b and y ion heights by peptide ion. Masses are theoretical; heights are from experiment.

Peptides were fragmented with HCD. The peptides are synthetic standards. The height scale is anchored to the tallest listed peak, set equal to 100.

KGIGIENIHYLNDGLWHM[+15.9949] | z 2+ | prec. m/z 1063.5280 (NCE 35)
166.053	10	y(1)
186.124	4	b(2)
299.208	10	b(3)
303.112	100	y(2)
356.229	8	b(4)
469.313	15	b(5)
481.775	3	b(9)++
489.191	22	y(3)
563.306	4	b(10)++
598.356	9	b(6)
602.276	2	y(4)
619.848	2	b(11)++
659.297	15	y(5)
676.870	2	b(12)++
712.399	8	b(7)
734.383	4	b(13)++
762.894	14	b(14)++
774.324	3	y(6)
819.436	10	b(15)++
825.483	13	b(8)
888.367	4	y(7)
912.476	4	b(16)++
914.428	2	y(15)++
962.542	14	b(9)
981.005	8	b(17)++
999.481	7	y(17)++
1001.451	5	y(8)
1125.605	7	b(10)
1164.514	4	y(9)
1301.573	2	y(10)

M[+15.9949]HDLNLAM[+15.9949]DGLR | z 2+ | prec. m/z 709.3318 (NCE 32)
175.119	28	y(1)
285.102	100	b(2)
288.203	3	y(2)
345.224	98	y(3)
400.129	69	b(3)
460.251	14	y(4)
513.213	23	b(4)
607.287	13	y(5)
627.255	18	b(5)
635.814	39	y(11)++
678.324	43	y(6)
740.340	14	b(6)
791.408	22	y(7)
811.377	4	b(7)
905.451	41	y(8)
958.412	7	b(8)
1018.535	32	y(9)
1073.439	3	b(9)
1133.562	64	y(10)
1270.621	6	y(11)

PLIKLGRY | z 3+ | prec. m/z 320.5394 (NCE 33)
182.081	3	y(1)
211.144	45	b(2)
318.695	12	y(5)++
324.228	6	b(3)
338.182	4	y(2)
375.237	3	y(6)++
395.204	78	y(3)
508.288	100	y(4)
636.383	86	y(5)
749.467	12	y(6)

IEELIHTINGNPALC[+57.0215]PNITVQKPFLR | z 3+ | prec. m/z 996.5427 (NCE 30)
175.119	10	y(1)
243.134	15	b(2)
372.177	17	b(3)
444.277	1	y(7)++
485.261	15	b(4)
494.801	5	y(8)++
532.324	38	y(4)
598.345	2	b(5)
617.825	22	b(11)++
656.890	46	y(11)++
660.419	13	y(5)
666.351	14	b(12)++
701.870	16	b(13)++
735.404	12	b(6)
736.906	27	y(12)++
758.412	2	b(14)++
788.478	23	y(6)
793.448	2	y(13)++
836.451	12	b(7)
877.493	15	y(15)++
887.546	19	y(7)
949.535	10	b(8)
963.025	2	y(17)++
988.594	47	y(8)
1020.046	2	y(18)++
1063.578	7	b(9)
1076.588	5	y(19)++
1101.678	11	y(9)
1120.600	7	b(10)
1127.112	5	y(20)++
1195.642	9	y(21)++
1215.721	9	y(10)
1234.643	57	b(11)
1312.774	100	y(11)
1402.733	12	b(13)
1472.804	31	y(12)
1515.817	13	b(14)
1585.888	14	y(13)
1675.847	7	b(15)

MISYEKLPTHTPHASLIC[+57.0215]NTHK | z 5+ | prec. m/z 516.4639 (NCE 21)
147.113	14	y(1)
245.132	86	b(2)
426.552	14	y(11)+++
499.262	14	y(4)
505.921	14	y(13)+++
522.269	14	y(9)++
565.284	7	b(15)+++
571.955	100	y(15)+++
639.325	29	y(11)++
652.348	14	y(17)+++
659.293	21	y(5)
695.362	21	y(18)+++
749.716	7	y(19)+++
772.377	7	y(6)
778.727	7	y(20)+++